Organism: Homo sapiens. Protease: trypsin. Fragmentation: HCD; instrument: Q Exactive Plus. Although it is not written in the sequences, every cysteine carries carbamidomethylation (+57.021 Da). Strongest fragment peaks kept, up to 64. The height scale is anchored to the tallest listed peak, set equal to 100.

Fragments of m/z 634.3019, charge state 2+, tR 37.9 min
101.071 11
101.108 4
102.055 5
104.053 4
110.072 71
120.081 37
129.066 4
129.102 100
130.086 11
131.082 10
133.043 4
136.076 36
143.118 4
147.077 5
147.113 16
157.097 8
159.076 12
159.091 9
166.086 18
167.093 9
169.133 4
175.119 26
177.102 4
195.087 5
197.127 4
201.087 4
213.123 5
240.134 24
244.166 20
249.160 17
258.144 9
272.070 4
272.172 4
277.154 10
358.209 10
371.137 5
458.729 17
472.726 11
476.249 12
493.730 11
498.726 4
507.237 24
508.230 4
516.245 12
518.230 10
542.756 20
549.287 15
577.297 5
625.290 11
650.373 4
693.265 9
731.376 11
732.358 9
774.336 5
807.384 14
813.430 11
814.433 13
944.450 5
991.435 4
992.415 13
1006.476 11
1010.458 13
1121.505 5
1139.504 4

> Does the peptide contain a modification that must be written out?
The answer is no.

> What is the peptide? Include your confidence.
KEYDTLGHSAF (99%)

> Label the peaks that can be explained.
101.108 = a1, 102.055 = imm. E, 110.072 = imm. H, 120.081 = imm. F, 131.082 = int. SA-CO, 136.076 = imm. Y, 159.076 = int. SA, 166.086 = y1, 167.093 = int. GH-CO, 195.087 = int. GH, 240.134 = b2-H2O, 258.144 = b2, 472.726 = b8++, 507.237 = b9-H2O++, 516.245 = b9++, 518.230 = y5, 542.756 = b10-H2O++, 625.290 = p-H2O++, 732.358 = y7, 807.384 = b7, 944.450 = b8, 1010.458 = y9, 1121.505 = y10-H2O, 1139.504 = y10

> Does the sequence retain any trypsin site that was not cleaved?
1, located after K1.